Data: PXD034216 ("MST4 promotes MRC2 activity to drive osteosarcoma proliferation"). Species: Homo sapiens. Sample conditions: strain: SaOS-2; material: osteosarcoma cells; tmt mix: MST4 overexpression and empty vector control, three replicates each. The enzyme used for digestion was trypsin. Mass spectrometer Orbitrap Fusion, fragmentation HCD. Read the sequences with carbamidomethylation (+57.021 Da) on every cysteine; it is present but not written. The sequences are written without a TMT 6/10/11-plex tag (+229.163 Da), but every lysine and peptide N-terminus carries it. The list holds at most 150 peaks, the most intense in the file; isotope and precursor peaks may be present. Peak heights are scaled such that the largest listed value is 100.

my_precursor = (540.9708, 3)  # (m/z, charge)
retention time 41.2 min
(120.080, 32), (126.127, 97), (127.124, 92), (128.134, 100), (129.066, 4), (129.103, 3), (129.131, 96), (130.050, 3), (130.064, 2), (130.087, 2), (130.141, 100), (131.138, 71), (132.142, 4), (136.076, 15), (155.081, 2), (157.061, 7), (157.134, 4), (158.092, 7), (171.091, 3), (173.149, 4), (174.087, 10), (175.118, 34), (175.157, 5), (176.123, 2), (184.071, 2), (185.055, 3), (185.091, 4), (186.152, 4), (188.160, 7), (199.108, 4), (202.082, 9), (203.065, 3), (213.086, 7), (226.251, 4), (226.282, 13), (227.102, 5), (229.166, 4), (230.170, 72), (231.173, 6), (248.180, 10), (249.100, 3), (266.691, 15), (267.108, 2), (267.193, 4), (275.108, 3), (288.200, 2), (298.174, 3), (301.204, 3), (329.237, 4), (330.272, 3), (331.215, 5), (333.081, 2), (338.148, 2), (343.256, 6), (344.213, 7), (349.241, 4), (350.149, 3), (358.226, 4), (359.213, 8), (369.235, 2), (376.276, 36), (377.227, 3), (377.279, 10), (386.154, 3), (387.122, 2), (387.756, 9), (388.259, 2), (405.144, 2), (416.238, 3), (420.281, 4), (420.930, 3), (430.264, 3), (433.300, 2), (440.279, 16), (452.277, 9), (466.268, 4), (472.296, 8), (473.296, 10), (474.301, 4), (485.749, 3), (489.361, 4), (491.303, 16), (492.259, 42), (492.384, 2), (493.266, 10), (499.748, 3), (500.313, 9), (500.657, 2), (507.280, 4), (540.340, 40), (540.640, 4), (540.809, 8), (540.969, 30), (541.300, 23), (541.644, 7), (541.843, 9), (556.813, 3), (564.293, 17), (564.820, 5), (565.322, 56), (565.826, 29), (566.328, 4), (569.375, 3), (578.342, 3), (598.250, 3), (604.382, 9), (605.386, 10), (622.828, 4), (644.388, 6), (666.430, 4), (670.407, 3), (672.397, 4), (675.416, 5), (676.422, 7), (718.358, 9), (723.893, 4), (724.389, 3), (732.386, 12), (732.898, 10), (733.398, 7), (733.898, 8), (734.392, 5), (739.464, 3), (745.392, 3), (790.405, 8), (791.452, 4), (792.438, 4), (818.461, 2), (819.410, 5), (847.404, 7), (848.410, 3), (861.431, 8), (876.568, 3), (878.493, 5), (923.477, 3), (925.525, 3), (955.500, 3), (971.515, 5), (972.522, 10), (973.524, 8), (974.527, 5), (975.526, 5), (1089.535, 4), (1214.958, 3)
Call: FDPEELEKR
ID confidence: high
Could also be: -
Formula: C67[13C]8H119N15[15N]2O22; Theoretical neutral mass: 1619.8925 Da; Share of listed intensity explained: 62%; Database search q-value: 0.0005; Species: Homo sapiens; Measured neutral mass: 1619.891 Da
Interpreted peaks: imm F = 120.080, reporter = 126.127, reporter = 127.124, reporter = 128.134, reporter = 129.131, reporter = 130.141, reporter = 131.138, reporter M+1 = 132.142, y1-17 = 158.092, y1 = 175.118, y1 M+1 = 176.123, cleaved tag = 230.170, cleaved tag M+1 = 231.173, y2^2+ = 266.691, y2^2+ M+1 = 267.193, y3^2+ = 331.215, a1 = 349.241, y4^2+ = 387.756, y4^2+ M+1 = 388.259, y5^2+ = 452.277, b2 = 492.259, b2 M+1 = 493.266, precursor^3+ = 540.969, precursor^3+ M+1 = 541.300, y7-17^2+ = 556.813, y7^2+ = 565.322, y7^2+ M+1 = 565.826, y7^2+ M+2 = 566.328, y8^2+ = 622.828, y3-17 = 644.388, b4 = 718.358, b8^2+ = 723.893, b8^2+ M+1 = 724.389, a5 = 819.410, b5 = 847.404, b5 M+1 = 848.410, b7 = 1089.535